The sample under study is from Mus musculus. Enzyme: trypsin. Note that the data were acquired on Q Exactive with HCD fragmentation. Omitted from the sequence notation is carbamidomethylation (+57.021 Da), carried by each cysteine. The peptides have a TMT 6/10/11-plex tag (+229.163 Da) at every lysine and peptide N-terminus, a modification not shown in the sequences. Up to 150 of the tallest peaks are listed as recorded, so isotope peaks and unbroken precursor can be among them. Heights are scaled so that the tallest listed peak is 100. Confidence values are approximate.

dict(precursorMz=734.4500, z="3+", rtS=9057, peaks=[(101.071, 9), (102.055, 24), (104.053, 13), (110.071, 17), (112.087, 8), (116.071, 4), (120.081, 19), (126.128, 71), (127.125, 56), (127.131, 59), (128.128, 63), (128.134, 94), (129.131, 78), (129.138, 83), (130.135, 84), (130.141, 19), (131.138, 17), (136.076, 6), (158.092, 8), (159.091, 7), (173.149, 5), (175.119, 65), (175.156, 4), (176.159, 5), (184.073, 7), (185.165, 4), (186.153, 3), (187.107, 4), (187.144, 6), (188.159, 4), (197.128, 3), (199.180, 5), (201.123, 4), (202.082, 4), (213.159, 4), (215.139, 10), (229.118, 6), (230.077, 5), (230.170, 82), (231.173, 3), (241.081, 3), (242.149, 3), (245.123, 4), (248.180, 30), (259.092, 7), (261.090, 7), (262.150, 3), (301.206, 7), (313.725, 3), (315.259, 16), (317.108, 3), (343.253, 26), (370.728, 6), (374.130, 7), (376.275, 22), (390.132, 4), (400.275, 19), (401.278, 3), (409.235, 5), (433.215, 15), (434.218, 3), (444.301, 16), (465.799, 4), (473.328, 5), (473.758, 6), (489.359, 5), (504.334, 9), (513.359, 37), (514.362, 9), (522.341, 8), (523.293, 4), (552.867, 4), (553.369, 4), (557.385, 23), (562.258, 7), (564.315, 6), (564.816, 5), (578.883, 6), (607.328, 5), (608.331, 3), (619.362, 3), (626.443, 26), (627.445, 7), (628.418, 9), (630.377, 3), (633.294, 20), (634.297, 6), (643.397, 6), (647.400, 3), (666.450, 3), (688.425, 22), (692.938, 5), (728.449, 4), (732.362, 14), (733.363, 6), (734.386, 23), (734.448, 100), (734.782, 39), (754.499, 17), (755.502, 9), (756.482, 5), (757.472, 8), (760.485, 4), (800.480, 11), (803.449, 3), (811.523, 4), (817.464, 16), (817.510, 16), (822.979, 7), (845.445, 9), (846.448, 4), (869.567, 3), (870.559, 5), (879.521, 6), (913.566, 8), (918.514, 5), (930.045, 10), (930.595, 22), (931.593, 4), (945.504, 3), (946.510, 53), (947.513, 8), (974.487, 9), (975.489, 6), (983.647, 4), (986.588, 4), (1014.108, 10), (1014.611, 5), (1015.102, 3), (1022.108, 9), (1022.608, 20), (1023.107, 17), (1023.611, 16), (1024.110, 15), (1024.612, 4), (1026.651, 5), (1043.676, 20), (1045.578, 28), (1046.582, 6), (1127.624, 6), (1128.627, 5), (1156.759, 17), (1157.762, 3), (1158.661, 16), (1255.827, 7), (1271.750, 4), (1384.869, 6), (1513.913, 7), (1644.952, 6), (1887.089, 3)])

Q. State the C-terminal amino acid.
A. The residue is arginine (R).

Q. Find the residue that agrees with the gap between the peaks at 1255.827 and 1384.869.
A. Gap 129.042: glutamate (E), residue mass 129.043.

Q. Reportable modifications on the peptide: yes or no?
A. No modifications to list.

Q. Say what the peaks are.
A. 102.055 E immonium, 104.053 M immonium, 112.087 R-NH3 immonium, 126.128 tag reporter, 127.125 tag reporter, 127.131 tag reporter, 128.128 tag reporter, 128.134 tag reporter, 129.131 tag reporter, 129.138 tag reporter, 130.135 tag reporter, 130.141 tag reporter, 131.138 tag reporter, 158.092 y1-NH3, 175.119 y1, 185.165 int. VL-CO, 187.144 int. TL-CO, 197.128 int. TL-H2O, 201.123 int. EV-CO, 213.159 int. VL, 215.139 int. TL, 229.118 int. EV, 230.170 tag ion, 231.173 tag ion+i, 241.081 int. EE-H2O, 259.092 int. EE, 261.090 int. ME, 315.259 a1, 343.253 b1, 390.132 int. MEE, 444.301 b2, 465.799 y6^2, 522.341 y7^2, 557.385 b3, 578.883 y8^2, 628.418 y9^2, 630.377 y3-NH3, 643.397 int. GLKD, 647.400 y3, 688.425 b4, 692.938 y10^2, 728.449 precursor-H2O^3, 734.448 precursor^3, 734.782 precursor^3+i, 760.485 y4, 800.480 y5-NH3, 817.464 b5, 817.510 y5, 822.979 y12^2, 879.521 y13^2, 913.566 y6-NH3, 918.514 a6, 930.045 y14^2, 930.595 y6, 931.593 y6+i, 946.510 b6, 947.513 b6+i, 1014.108 b14^2, 1014.611 b14^2+i, 1026.651 y7-NH3, 1043.676 y7, 1045.578 b7, 1046.582 b7+i, 1156.759 y8, 1157.762 y8+i, 1158.661 b8, 1255.827 y9, 1271.750 b9, 1384.869 y10, 1513.913 y11, 1644.952 y12

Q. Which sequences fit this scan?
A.
- LTLMEEVLLLGLKDR [0.99]

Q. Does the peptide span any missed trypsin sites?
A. The enzyme failed to cut after K13, giving a count of 1.

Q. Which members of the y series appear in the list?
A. y1, y3, y4, y5, y6, y7, y8, y9, y10, y11, y12, y13 and y14.

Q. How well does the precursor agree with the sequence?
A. With a calculated m/z of 734.4496, the error comes to +0.5 ppm.

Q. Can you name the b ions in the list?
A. b1, b2, b3, b4, b5, b6, b7, b8, b9 and b14.